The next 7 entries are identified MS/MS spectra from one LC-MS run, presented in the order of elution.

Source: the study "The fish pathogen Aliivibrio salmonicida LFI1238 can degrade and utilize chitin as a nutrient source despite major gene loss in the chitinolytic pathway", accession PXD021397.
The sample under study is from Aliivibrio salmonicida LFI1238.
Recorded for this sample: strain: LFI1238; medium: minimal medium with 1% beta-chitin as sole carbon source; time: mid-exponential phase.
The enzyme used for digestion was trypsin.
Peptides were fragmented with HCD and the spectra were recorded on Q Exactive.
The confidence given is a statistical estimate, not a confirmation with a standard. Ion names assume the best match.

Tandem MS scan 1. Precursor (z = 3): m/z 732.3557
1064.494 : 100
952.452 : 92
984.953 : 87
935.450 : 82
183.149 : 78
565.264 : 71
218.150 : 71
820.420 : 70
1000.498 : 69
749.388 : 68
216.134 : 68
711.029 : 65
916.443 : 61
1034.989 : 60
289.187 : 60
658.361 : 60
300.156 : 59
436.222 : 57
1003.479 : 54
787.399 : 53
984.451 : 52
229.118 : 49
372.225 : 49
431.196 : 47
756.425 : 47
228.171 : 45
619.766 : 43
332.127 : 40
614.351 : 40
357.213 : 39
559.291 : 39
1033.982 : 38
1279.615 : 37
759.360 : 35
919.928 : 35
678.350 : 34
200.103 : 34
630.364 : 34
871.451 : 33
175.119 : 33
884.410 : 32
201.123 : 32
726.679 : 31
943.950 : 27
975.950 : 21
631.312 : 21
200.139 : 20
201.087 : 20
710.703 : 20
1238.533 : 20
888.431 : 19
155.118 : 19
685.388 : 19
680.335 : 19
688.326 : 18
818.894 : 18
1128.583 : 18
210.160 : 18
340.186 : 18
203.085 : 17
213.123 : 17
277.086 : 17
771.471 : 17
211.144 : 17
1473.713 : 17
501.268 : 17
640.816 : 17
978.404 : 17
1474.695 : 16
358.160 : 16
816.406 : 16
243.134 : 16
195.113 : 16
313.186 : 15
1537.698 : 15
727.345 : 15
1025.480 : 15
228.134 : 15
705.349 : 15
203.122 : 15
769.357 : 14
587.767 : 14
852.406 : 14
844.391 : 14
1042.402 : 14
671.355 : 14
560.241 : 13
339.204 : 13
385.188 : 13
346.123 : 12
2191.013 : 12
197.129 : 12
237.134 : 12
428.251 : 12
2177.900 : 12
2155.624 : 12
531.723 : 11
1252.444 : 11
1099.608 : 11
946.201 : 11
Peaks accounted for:
218.150,y2
289.187,y3
436.222,y4
565.264,y5
678.350,y6
749.388,y7
820.420,y8
935.450,y9
1064.494,y10
1279.615,y12
1537.698,y14
769.357,y14²⁺
818.894,y15²⁺
884.410,y16²⁺
919.928,y17²⁺
984.451,y18²⁺
1033.982,y19²⁺
228.171,b2
357.213,b3
428.251,b4
559.291,b5
658.361,b6
787.399,b7
916.443,b8
1003.479,b9
688.326,b12²⁺
759.360,b14²⁺
200.139,y2-H2O
201.123,y2-NH3
372.225,y4-CH4SO
501.268,y5-CH4SO
614.351,y6-CH4SO
685.388,y7-CH4SO
756.425,y8-CH4SO
871.451,y9-CH4SO
1000.498,y10-CH4SO
1128.583,y11-CH4SO
631.312,y12-H2O²⁺
1473.713,y14-CH4SO
852.406,y16-CH4SO²⁺
952.452,y18-CH4SO²⁺
1025.480,y19-NH3²⁺
210.160,b2-H2O
211.144,b2-NH3
339.204,b3-H2O
340.186,b3-NH3
630.364,a6
711.029,prec-CH4SO³⁺
726.679,prec-NH3³⁺
201.087,int(EA)
203.085,int(AM)
216.134,int(SK)
229.118,int(VE)
243.134,int(IE)
277.086,int(EM[+15.9949])
300.156,int(VEA)
332.127,int(EAM)
346.123,int(EES)
358.160,int(VEE)
431.196,int(VEAM)
984.953,y18²⁺+i
Interpretation: KVEAMVEESKEDAAIEM[+15.9949]AAK - 0.99
PTMs: oxidation on M17 | Species: Aliivibrio salmonicida | Observed mass: 2194.045 Da | Order taken from the database: A19-K20

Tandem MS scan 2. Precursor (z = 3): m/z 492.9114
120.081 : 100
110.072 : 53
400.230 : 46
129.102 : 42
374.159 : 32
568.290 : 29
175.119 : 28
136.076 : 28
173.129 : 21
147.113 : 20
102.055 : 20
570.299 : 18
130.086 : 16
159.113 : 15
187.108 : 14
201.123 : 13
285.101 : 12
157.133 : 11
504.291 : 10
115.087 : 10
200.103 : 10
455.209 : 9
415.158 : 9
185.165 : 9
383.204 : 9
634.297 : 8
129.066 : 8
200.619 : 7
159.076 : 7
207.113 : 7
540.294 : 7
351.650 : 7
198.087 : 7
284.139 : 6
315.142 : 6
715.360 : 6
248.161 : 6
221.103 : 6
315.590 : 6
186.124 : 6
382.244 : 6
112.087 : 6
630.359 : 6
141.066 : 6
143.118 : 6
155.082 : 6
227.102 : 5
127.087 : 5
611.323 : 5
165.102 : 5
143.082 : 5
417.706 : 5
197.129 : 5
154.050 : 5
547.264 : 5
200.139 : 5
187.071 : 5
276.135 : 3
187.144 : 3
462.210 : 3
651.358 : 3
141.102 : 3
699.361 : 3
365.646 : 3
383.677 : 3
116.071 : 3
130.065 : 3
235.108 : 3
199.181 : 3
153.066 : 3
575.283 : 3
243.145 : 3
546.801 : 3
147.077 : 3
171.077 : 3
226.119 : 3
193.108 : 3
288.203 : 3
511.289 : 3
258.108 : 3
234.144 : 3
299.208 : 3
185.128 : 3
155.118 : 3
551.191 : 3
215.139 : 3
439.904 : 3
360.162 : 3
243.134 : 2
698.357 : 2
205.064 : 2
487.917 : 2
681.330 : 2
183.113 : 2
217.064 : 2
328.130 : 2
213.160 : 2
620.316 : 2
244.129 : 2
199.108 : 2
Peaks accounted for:
175.119,y1
400.230,y4
200.619,y4²⁺
547.264,y5
634.297,y6
285.101,b2
455.209,b4
568.290,b5
715.360,b6
383.204,y4-NH3
570.299,y6-CH4SO
698.357,y7-CH4SO
221.103,b2-CH4SO
504.291,b5-CH4SO
651.358,b6-CH4SO
540.294,a5
226.119,int(PGA)
110.072,imm(H)
112.087,imm(R-NH3)
120.081,imm(F)
Interpretation: HM[+15.9949]LGLFQSM[+15.9949]PGAR - 0.90
PTMs: oxidation on M2 and oxidation on M9 | Species: Aliivibrio salmonicida | Observed mass: 1475.712 Da | Order taken from the database: H1-M2, L3-G4, P10-A12

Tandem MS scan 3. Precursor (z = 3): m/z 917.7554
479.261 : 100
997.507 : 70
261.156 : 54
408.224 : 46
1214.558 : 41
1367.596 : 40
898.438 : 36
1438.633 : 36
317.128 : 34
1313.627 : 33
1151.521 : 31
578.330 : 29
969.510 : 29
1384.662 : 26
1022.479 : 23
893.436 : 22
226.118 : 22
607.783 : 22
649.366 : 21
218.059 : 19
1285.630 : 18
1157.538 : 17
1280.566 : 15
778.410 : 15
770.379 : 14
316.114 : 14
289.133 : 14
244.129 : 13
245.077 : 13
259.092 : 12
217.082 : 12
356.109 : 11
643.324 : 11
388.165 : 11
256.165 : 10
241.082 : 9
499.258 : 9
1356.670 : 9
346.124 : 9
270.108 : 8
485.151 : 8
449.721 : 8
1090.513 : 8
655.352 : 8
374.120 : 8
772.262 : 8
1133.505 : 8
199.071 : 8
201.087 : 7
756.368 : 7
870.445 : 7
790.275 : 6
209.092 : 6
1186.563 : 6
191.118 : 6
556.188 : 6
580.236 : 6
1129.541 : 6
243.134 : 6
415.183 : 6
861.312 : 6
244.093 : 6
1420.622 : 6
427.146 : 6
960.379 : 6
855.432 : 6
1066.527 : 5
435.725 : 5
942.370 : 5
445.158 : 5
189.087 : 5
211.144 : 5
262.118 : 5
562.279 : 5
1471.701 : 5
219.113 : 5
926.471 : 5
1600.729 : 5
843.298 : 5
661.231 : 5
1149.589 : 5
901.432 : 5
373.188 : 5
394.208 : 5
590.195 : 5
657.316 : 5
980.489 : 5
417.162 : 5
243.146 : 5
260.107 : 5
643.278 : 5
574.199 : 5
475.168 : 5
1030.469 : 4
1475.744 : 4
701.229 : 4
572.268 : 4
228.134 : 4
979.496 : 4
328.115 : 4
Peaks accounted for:
261.156,y2
408.224,y3
479.261,y4
578.330,y5
649.366,y6
778.410,y7
893.436,y8
1022.479,y9
1151.521,y10
1280.566,y11
1367.596,y12
1438.633,y13
256.165,b3
655.352,b6
770.379,b7
898.438,b8
449.721,b8²⁺
997.507,b9
1157.538,b10
1214.558,b11
607.783,b11²⁺
1313.627,b12
657.316,b12²⁺
1384.662,b13
1471.701,b14
1600.729,b15
243.146,y2-H2O
244.129,y2-NH3
1133.505,y10-H2O
1420.622,y13-H2O
979.496,b9-H2O
870.445,a8
969.510,a9
1129.541,a10
1186.563,a11
1285.630,a12
1356.670,a13
189.087,int(SE-CO)
191.118,int(AF-CO)
199.071,int(SE-H2O)
201.087,int(EA)
217.082,int(SE)
218.059,int(C[+57.0215]G)
219.113,int(AF)
228.134,int(QV)
241.082,int(EE-H2O)
243.134,int(LE)
244.093,int(EN)
245.077,int(ED)
259.092,int(EE)
260.107,int(VC[+57.0215])
262.118,int(FN)
316.114,int(DEA)
317.128,int(VC[+57.0215]G)
328.115,int(SEE-H2O)
346.124,int(SEE)
356.109,int(EED-H2O)
374.120,int(EED)
388.165,int(QVC[+57.0215])
415.183,int(DEAV)
417.162,int(ASEE)
445.158,int(EDEA)
475.168,int(SEEE)
Interpretation: AALENRDQVC[+57.0215]GVASEEEDEAVAFNK - 0.99
PTMs: carbamidomethylation on C10 | Species: Aliivibrio salmonicida | Observed mass: 2750.244 Da | Order taken from the database: A1-L3, E4-R6, N24-K25

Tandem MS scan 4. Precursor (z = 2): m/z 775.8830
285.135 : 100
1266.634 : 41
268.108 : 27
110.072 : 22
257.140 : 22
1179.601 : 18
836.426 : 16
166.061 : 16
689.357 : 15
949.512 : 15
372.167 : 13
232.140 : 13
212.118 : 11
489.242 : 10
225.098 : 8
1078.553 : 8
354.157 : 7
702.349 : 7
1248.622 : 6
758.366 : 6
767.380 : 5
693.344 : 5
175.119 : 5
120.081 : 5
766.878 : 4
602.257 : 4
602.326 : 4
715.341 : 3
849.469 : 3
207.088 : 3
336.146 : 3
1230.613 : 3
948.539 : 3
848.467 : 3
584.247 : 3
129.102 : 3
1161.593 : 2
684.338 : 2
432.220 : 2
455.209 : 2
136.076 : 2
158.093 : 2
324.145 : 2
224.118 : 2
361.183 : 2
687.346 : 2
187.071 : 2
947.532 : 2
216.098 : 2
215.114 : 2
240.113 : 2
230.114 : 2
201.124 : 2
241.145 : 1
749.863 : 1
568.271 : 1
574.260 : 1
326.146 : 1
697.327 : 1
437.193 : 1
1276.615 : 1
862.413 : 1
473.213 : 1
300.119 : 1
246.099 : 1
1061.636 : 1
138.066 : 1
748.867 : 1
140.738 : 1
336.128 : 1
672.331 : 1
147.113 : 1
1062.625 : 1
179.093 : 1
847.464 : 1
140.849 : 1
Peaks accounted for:
175.119,y1
232.140,y2
361.183,y3
432.220,y4
489.242,y5
602.326,y6
689.357,y7
836.426,y8
949.512,y9
1078.553,y10
1179.601,y11
1266.634,y12
702.349,y13²⁺
285.135,b2
372.167,b3
473.213,b4
602.257,b5
715.341,b6
862.413,b7
158.093,y1-NH3
215.114,y2-NH3
672.331,y7-NH3
1161.593,y11-H2O
1248.622,y12-H2O
693.344,y13-H2O²⁺
354.157,b3-H2O
455.209,b4-H2O
584.247,b5-H2O
697.327,b6-H2O
257.140,a2
574.260,a5
687.346,a6
766.878,prec-H2O²⁺
187.071,int(EG)
201.124,int(SI)
207.088,int(HS-H2O)
225.098,int(HS)
326.146,int(HST)
110.072,imm(H)
120.081,imm(F)
767.380,prec-H2O²⁺+i
Interpretation: FHSTELFSIGAEGR - 0.99
PTMs: none | Species: Aliivibrio salmonicida | Observed mass: 1549.751 Da | Order taken from the database: none

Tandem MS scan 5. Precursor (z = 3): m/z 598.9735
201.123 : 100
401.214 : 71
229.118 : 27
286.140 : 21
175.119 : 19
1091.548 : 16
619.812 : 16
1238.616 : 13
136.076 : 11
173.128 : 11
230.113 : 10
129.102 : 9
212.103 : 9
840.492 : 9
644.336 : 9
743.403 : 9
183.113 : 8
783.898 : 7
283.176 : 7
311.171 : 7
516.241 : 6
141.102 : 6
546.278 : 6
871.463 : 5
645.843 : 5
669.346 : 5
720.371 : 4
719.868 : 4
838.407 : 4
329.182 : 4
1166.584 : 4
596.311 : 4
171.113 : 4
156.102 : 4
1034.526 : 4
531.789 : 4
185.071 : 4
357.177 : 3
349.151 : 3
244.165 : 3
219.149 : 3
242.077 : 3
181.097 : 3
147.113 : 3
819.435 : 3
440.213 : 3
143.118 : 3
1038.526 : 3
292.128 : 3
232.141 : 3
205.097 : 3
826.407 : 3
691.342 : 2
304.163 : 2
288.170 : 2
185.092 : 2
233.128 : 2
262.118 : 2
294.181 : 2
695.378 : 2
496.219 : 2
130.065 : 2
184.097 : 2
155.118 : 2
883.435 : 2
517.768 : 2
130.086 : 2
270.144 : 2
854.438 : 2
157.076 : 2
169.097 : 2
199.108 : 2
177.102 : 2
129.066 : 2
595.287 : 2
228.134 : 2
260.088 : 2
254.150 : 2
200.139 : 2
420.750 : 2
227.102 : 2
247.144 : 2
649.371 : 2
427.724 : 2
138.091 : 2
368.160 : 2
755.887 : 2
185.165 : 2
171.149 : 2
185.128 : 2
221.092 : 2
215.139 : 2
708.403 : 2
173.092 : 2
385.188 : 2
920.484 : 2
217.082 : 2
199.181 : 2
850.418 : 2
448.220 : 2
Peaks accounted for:
175.119,y1
304.163,y2
401.214,y3
516.241,y4
644.336,y5
743.403,y6
871.463,y7
1034.526,y8
517.768,y8²⁺
1091.548,y9
546.278,y9²⁺
1238.616,y10
619.812,y10²⁺
669.346,y11²⁺
719.868,y12²⁺
783.898,y14²⁺
229.118,b2
286.140,b3
357.177,b4
854.438,y7-NH3
427.724,y7-NH3²⁺
440.213,b5-H2O
201.123,a2
329.182,a4
129.066,int(GA)
143.118,int(LG-CO)
171.113,int(LG)
173.092,int(AT)
177.102,int(FG-CO)
199.108,int(PE-CO)
200.139,int(QV-CO)
205.097,int(FG)
212.103,int(GAT-H2O)
219.149,int(VF-CO)
221.092,int(GY)
227.102,int(PE)
228.134,int(QV)
230.113,int(GAT)
247.144,int(VF)
292.128,int(YQ)
349.151,int(GYQ)
368.160,int(FGY)
448.220,int(GYQV)
496.219,int(FGYQ)
136.076,imm(Y)
720.371,y12²⁺+i
Interpretation: DLGATVFGYQVKDPER - 0.99
PTMs: none | Species: Aliivibrio salmonicida | Observed mass: 1793.899 Da | Order taken from the database: D1-L2

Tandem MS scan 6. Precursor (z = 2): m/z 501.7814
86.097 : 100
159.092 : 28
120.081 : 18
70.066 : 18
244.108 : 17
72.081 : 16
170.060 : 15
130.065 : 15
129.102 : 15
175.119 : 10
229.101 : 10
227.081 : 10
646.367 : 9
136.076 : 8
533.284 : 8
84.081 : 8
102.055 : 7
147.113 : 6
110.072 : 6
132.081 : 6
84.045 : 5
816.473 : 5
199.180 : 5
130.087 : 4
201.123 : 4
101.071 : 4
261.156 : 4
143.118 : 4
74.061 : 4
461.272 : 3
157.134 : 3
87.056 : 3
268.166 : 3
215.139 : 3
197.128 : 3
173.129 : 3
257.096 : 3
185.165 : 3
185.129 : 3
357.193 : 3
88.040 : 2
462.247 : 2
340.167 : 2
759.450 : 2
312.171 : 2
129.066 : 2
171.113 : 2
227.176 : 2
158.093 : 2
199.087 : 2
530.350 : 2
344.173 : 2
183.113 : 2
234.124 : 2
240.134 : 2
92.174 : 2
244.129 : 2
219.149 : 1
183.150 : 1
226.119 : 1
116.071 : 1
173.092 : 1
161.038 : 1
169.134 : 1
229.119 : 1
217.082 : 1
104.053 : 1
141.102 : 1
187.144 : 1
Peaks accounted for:
175.119,y1
462.247,y3
533.284,y4
646.367,y5
759.450,y6
816.473,y7
244.108,b2
357.193,b3
158.093,y1-NH3
344.173,y2-NH3
143.118,int(GI-CO)
157.134,int(IA-CO)
171.113,int(GI)
173.092,int(AT)
185.129,int(IA)
199.180,int(II-CO)
227.176,int(II)
74.061,imm(T)
86.097,imm(L/I)
159.092,imm(W)
Interpretation: WGIIATWR - 0.99
PTMs: none | Species: Aliivibrio salmonicida | Observed mass: 1001.548 Da | Order taken from the database: T6-W7

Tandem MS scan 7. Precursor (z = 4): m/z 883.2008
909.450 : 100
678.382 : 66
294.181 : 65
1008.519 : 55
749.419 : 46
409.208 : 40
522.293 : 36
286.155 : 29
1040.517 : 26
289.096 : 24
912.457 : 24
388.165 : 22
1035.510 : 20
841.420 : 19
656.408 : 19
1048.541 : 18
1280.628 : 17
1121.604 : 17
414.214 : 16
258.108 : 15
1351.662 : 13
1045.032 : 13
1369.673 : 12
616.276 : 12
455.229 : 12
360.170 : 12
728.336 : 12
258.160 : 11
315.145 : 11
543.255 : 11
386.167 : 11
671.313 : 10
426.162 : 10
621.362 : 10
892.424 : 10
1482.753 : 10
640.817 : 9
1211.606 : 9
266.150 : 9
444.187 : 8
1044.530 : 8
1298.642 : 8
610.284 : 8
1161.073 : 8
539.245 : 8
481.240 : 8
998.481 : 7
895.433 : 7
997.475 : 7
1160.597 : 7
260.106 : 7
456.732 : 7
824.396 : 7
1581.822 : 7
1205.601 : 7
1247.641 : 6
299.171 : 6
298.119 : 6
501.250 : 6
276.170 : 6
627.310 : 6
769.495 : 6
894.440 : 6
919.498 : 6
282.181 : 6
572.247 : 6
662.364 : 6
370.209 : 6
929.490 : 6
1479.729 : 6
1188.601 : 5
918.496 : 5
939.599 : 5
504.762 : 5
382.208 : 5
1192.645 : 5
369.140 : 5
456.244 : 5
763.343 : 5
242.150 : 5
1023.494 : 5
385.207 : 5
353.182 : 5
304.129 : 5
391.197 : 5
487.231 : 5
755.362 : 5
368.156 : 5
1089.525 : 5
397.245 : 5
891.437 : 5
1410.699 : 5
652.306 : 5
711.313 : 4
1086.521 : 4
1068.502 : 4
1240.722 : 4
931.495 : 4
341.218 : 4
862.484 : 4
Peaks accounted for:
294.181,y2
409.208,y3
522.293,y4
621.362,y5
678.382,y6
749.419,y7
909.450,y8
455.229,y8²⁺
1008.519,y9
504.762,y9²⁺
1121.604,y10
1192.645,y11
286.155,b2
414.214,b3
543.255,b4
671.313,b5
728.336,b6
841.420,b7
912.457,b8
1040.517,b9
1044.530,b20²⁺
276.170,y2-H2O
391.197,y3-H2O
891.437,y8-H2O
892.424,y8-NH3
1188.601,y23-NH3²⁺
711.313,b6-NH3
824.396,b7-NH3
894.440,b8-H2O
895.433,b8-NH3
1023.494,b9-NH3
1161.073,b22-NH3²⁺
258.160,a2
242.150,int(GLA)
258.108,int(QE)
260.106,int(VC[+57.0215])
289.096,int(C[+57.0215]AG)
299.171,int(QGL)
315.145,int(WQ)
341.218,int(VLAG)
368.156,int(QEQ-H2O)
370.209,int(QGLA)
385.207,int(GVID)
386.167,int(QEQ)
388.165,int(VC[+57.0215]AG)
397.245,int(PSVL)
444.187,int(WQE)
572.247,int(WQEQ)
1045.032,b20²⁺+i
Interpretation: VWQEQGLAQPSVLAGHSLGEYSALVC[+57.0215]AGVIDFK - 0.99
PTMs: carbamidomethylation on C26 | Species: Aliivibrio salmonicida | Observed mass: 3528.774 Da | Order taken from the database: V1-W2, P10-E20, Y21-S22, F32-K33